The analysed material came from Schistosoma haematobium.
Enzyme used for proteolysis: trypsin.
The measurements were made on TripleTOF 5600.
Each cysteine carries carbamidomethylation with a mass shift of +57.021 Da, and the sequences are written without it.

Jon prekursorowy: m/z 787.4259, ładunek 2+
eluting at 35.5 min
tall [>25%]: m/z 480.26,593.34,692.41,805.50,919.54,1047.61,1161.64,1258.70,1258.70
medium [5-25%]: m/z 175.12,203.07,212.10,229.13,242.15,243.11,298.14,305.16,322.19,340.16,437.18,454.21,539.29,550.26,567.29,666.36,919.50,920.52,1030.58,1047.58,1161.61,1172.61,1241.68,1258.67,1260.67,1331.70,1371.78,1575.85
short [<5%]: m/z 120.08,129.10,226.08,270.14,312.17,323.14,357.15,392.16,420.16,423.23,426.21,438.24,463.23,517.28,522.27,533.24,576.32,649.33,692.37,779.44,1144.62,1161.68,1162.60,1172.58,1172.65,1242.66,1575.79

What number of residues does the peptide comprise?
Length: 14 residues.

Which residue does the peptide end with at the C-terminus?
Arginine [R].

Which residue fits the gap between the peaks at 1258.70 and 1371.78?
They sit 113.08 apart, and that matches leucine or isoleucine (L/I) (residue mass 113.08).

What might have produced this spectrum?
DSLPNQNIVIGTFR, confident, 99%

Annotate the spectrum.
y1 = 175.12 | y2 = 322.19 | y4 = 480.26 | y5 = 593.34 | y6 = 692.41 | y7 = 805.50 | y8 = 919.54 | y10 = 1161.64 | y11 = 1258.70 | y12 = 1371.78 | b2 = 203.07 | y2-NH3 = 305.16 | y4-NH3 = 463.23 | y5-NH3 = 576.32 | y10-NH3 = 1144.62 | y11-NH3 = 1241.68 | b3-H2O = 298.14 | int. PN = 212.10 | int. NQ = 243.11 | int. PNQ = 340.16 | int. NQN = 357.15 | int. PNQN = 454.21 | int. PNQNI = 567.29 | int. PNQNIV = 666.36 | imm(F) = 120.08

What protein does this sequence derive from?
Heat shock 70 kDa protein 4L, variant 3 (HSPA4L_1, A0A6A5DBP8), residues 469 to 482.

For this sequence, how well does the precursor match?
Calculated m/z 787.4203 implies an error of +7.1 ppm.

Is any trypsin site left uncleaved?
No, none.